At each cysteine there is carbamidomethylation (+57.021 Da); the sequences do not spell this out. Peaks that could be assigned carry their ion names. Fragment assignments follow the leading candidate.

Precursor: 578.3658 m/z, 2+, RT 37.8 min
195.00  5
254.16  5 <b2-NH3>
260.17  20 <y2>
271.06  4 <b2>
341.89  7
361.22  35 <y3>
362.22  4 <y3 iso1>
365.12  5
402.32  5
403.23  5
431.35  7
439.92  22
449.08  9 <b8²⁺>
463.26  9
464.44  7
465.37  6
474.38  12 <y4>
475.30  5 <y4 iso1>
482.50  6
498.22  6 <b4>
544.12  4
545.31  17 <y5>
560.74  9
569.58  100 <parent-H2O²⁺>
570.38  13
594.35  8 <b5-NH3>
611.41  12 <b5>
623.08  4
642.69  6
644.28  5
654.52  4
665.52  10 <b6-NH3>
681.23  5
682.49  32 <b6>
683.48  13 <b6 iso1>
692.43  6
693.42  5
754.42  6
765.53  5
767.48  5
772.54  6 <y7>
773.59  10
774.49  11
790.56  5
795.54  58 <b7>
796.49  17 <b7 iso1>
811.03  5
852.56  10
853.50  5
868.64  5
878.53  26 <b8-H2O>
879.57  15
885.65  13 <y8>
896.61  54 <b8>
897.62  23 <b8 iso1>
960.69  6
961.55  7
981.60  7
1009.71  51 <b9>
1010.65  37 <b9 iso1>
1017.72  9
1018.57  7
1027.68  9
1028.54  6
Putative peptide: NRLNLALTLK, 0.99
Mods: none; Molecular formula: C51H94N16O14; Intensity explained: 67%; Bonds covered: 8 of 9; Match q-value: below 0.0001; Protein match: Energy-dependent translational throttle protein EttA (ettA, U1F9B2); Position in protein: 451-460

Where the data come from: organism=Cutibacterium granulosum DSM 20700. The proteins underwent trypsin digestion. Fragmentation was carried out by CID, with Orbitrap Fusion Lumos as the instrument. The fragment scans are low resolution (about ±0.5 m/z).